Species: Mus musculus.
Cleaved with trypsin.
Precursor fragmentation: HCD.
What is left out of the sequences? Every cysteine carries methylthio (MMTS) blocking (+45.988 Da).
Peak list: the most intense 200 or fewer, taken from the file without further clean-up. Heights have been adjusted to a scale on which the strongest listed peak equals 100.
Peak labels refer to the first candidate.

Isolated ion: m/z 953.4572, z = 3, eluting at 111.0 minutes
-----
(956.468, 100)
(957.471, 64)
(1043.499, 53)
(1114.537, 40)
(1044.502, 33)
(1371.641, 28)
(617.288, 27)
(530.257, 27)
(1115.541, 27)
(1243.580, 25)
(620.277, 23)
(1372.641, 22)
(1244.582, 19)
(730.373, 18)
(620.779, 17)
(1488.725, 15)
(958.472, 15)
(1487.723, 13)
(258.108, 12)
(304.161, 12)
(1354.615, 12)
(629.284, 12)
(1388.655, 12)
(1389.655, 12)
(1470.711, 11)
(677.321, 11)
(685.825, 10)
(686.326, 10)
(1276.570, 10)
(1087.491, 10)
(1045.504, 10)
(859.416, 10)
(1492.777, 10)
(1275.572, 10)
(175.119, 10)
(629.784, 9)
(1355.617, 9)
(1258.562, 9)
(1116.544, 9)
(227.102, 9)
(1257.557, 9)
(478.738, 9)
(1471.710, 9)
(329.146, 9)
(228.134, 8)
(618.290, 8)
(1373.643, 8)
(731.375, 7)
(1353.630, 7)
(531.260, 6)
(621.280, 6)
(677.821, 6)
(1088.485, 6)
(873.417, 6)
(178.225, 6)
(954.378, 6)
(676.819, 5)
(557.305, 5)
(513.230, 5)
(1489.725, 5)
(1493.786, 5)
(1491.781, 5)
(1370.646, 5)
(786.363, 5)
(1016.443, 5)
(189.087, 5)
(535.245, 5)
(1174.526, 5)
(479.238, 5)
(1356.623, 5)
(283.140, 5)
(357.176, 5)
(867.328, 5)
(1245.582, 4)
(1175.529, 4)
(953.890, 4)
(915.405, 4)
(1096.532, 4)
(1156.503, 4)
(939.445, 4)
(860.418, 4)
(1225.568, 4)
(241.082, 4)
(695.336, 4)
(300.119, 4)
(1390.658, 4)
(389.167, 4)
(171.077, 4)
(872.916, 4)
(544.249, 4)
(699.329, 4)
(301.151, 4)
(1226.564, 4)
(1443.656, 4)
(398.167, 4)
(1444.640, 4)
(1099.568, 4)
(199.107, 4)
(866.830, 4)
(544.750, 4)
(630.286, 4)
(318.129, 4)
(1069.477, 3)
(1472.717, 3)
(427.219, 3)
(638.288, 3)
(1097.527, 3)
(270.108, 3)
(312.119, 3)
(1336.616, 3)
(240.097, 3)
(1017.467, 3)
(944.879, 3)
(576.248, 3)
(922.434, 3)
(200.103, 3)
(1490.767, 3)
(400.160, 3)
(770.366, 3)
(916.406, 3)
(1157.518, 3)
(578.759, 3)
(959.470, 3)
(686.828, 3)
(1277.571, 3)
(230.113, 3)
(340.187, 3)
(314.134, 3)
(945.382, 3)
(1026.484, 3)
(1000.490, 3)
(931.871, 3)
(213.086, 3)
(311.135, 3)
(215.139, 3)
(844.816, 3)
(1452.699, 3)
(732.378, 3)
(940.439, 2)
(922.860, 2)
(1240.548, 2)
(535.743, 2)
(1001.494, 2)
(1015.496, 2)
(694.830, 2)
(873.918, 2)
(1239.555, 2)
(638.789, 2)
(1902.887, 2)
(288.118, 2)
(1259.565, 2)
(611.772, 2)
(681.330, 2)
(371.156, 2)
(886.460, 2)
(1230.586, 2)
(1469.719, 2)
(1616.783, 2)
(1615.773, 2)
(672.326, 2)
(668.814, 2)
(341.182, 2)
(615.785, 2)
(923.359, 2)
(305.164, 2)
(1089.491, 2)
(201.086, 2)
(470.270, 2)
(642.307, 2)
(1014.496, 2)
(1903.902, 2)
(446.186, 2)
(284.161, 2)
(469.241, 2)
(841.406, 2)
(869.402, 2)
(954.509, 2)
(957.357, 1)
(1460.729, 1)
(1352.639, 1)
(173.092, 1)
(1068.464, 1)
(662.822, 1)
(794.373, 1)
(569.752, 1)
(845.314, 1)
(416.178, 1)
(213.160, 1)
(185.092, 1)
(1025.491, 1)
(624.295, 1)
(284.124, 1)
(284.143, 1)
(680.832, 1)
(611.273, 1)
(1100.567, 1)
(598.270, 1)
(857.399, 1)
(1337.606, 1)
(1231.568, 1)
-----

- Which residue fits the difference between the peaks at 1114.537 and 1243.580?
  Measured gap 129.043 versus residue mass 129.043: a match to glutamate (E).

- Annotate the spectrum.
  175.12 is y1 | 304.16 is y2 | 530.26 is y4 | 617.29 is y5 | 730.37 is y6 | 859.42 is y7 | 956.47 is y8 | 478.74 is y8^2+ | 1043.50 is y9 | 1114.54 is y10 | 1243.58 is y11 | 1371.64 is y12 | 1470.71 is y13 | 189.09 is b2 | 318.13 is b3 | 389.17 is b4 | 446.19 is b5 | 786.36 is b8 | 915.41 is b9 | 1087.49 is b11 | 544.25 is b11^2+ | 1174.53 is b12 | 1275.57 is b13 | 638.29 is b13^2+ | 1388.66 is b14 | 694.83 is b14^2+ | 1487.72 is b15 | 1615.77 is b16 | 872.92 is b17^2+ | 1902.89 is b19 | 416.18 is y3-NH3 | 513.23 is y4-NH3 | 357.18 is y6-NH3^2+ | 841.41 is y7-H2O | 939.45 is y8-NH3 | 1025.49 is y9-H2O | 1026.48 is y9-NH3 | 1096.53 is y10-H2O | 1225.57 is y11-H2O | 1353.63 is y12-H2O | 1354.62 is y12-NH3 | 677.32 is y12-H2O^2+ | 1452.70 is y13-H2O | 171.08 is b2-H2O | 300.12 is b3-H2O | 371.16 is b4-H2O | 1069.48 is b11-H2O | 535.25 is b11-H2O^2+ | 1156.50 is b12-H2O | 578.76 is b12-H2O^2+ | 1257.56 is b13-H2O | 629.28 is b13-H2O^2+ | 1370.65 is b14-H2O | 685.83 is b14-H2O^2+ | 1469.72 is b15-H2O | 173.09 is TA internal | 185.09 is SP internal | 199.11 is PE-CO internal | 201.09 is EA internal | 213.09 is PD internal | 213.16 is LV internal | 215.14 is TL internal | 227.10 is PE internal | 228.13 is VQ internal | 230.11 is QE-CO internal | 240.10 is QE-H2O internal | 258.11 is QE internal | 270.11 is GPD internal | 288.12 is SEA internal | 311.14 is QEA-H2O internal | 314.13 is SPE internal | 329.15 is QEA internal | 340.19 is PEL internal | 341.18 is PDK internal | 427.22 is SPEL internal | 642.31 is PDKETA internal | 305.16 is y2 iso1 | 479.24 is y8^2+ iso1 | 531.26 is y4 iso1 | 535.74 is b11-H2O^2+ iso1 | 544.75 is b11^2+ iso1 | 618.29 is y5 iso1 | 629.78 is b13-H2O^2+ iso1 | 630.29 is b13-H2O^2+ iso2 | 638.79 is b13^2+ iso1 | 677.82 is y12-H2O^2+ iso1 | 686.33 is b14-H2O^2+ iso1 | 686.83 is b14-H2O^2+ iso2 | 695.34 is b14^2+ iso1 | 731.38 is y6 iso1 | 732.38 is y6 iso2 | 860.42 is y7 iso1 | 873.42 is b17^2+ iso1 | 873.92 is b17^2+ iso2 | 916.41 is b9 iso1 | 957.47 is y8 iso1 | 958.47 is y8 iso2 | 959.47 is y8 iso3 | 1044.50 is y9 iso1 | 1045.50 is y9 iso2 | 1088.49 is b11 iso1 | 1089.49 is b11 iso2 | 1097.53 is y10-H2O iso1 | 1115.54 is y10 iso1 | 1116.54 is y10 iso2 | 1175.53 is b12 iso1 | 1226.56 is y11-H2O iso1 | 1244.58 is y11 iso1 | 1245.58 is y11 iso2 | 1258.56 is b13-H2O iso1 | 1259.57 is b13-H2O iso2 | 1276.57 is b13 iso1 | 1277.57 is b13 iso2 | 1355.62 is y12-NH3 iso1 | 1356.62 is y12-NH3 iso2 | 1372.64 is y12 iso1 | 1373.64 is y12 iso2 | 1389.66 is b14 iso1 | 1390.66 is b14 iso2 | 1471.71 is y13 iso1 | 1472.72 is y13 iso2 | 1488.73 is b15 iso1 | 1489.73 is b15 iso2 | 1616.78 is b16 iso1 | 1903.90 is b19 iso1

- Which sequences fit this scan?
  TSEAGPDKETASTLVQEASPELSPEER, probability 99%

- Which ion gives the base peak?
  What appears at m/z 956.468 is y8, namely the last 8 residues (PELSPEER), charge 1+.

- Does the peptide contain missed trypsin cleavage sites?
  1 missed: after K8.

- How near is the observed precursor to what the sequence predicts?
  Error +1.1 ppm vs. calculated m/z 953.4561.

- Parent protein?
  Cholesin (Chlsn, Q9CXL3), residues 30 to 56.